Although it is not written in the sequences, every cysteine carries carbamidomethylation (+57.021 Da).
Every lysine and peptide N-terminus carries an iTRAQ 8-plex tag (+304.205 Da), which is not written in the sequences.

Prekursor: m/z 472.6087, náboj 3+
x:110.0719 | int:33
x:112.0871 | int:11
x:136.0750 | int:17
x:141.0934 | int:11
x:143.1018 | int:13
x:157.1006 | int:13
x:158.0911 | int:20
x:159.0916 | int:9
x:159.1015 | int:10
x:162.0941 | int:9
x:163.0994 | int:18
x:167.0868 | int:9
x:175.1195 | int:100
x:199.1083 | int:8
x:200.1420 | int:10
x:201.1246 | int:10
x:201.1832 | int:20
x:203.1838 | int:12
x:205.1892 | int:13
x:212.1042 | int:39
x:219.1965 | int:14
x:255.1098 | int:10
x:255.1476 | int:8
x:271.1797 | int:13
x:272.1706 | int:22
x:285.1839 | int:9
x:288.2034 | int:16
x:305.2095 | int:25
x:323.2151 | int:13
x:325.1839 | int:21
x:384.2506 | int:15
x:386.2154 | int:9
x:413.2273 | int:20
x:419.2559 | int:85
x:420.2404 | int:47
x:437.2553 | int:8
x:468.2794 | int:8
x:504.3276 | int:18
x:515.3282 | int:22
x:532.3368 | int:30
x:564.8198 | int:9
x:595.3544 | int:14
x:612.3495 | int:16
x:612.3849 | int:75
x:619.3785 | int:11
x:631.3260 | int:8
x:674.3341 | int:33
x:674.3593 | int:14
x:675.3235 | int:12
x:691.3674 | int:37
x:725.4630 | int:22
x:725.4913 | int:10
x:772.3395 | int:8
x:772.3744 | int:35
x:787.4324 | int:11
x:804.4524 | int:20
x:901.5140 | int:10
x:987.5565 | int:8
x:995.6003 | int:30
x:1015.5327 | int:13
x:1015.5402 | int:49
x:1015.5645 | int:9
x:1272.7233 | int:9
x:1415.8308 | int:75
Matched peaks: 112.09 (imm(R-NH3)); 158.09 (y1-NH3); 175.12 (y1); 271.18 (y2-NH3); 288.20 (y2); 420.24 (b1); 515.33 (y4); 564.82 (b7++); 595.35 (y5-NH3); 612.35 (b8-H2O++); 612.38 (y5); 674.33 (b3-NH3); 691.37 (b3); 725.46 (y6); 787.43 (b4-NH3); 804.45 (b4); 901.51 (b5); 987.56 (a6); 1015.54 (b6); 1415.83 (p)
Best match: DRDLPNILR
Chance of being right: 0.99
Modified residues: only the fixed ones; Elemental formula: C54[13C]7H106N19[15N]O18; Error: -11.0 ppm; Backbone bonds with an ion: 7 of 8; Protein: PTPRF interacting protein alpha 3 (PPFIA3, A0ABI7YC53); Neutral mass: 1414.804 Da

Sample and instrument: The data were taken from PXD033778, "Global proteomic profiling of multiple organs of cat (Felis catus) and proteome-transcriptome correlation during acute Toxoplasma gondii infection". The sample originates from Felis catus. Recorded for this sample: time: 7 days post-infection. Proteolytic enzyme: trypsin. The measurements were made on TripleTOF 5600.